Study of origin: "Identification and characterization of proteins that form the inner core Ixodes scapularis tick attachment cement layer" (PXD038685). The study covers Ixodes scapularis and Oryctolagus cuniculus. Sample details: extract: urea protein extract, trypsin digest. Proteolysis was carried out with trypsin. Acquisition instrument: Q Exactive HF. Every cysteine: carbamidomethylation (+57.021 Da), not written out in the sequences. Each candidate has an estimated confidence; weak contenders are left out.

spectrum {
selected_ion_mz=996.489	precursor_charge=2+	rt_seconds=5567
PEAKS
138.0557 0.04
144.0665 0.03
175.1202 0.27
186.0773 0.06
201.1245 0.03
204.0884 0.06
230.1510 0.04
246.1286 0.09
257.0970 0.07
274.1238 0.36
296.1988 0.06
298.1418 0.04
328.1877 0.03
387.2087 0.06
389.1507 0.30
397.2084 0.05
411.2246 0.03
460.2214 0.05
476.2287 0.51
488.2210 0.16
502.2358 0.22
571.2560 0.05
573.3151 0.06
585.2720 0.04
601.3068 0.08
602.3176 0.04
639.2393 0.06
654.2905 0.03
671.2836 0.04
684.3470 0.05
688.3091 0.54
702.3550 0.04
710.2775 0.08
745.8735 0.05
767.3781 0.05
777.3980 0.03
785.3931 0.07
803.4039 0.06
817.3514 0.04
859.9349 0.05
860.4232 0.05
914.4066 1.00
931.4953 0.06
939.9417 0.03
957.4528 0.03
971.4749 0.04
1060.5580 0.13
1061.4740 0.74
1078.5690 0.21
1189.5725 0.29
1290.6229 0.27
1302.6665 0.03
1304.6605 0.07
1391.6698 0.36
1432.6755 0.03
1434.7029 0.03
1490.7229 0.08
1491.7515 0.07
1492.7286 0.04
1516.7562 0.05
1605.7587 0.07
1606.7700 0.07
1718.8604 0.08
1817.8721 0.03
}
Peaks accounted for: y1 = 175.12 | y3 = 476.23 | y5 = 688.31 | y6 = 817.35 | y7 = 914.41 | y8 = 1061.47 | y9 = 1189.57 | y10 = 1290.62 | y11 = 1391.67 | y12 = 1490.72 | y12^2 = 745.87 | y13 = 1605.76 | y14 = 1718.86 | y14^2 = 859.93 | y15^2 = 939.94 | b2 = 274.12 | b3 = 387.21 | b4 = 502.24 | b5 = 601.31 | b6 = 702.36 | b7 = 803.40 | b8 = 931.50 | b9 = 1078.57 | b11 = 1304.66 | b13 = 1516.76 | b15 = 1817.87 | y5-NH3 = 671.28 | b6-H2O = 684.35 | b7-H2O = 785.39 | b9-H2O = 1060.56 | a2 = 246.13 | internal-VT = 201.12 | internal-TK = 230.15 | internal-LDV = 328.19 | internal-CLD = 389.15 | internal-CLDV = 488.22 | y13+i = 1606.77
Possible sequences:
#1 ICLDVTTKFPEPDWDR - secure
Modifications: only the fixed ones; Formula: C89H134N22O28S; Monoisotopic mass: 1990.9459 Da; Share of listed intensity explained: 84%; Backbone bonds with an ion: 13 of 15; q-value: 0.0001; Protein match: Hemelipoglycoprotein, putative (IscW_ISCW012424, B7QGE3); Organism: Ixodes scapularis; Measured neutral mass: 1990.963 Da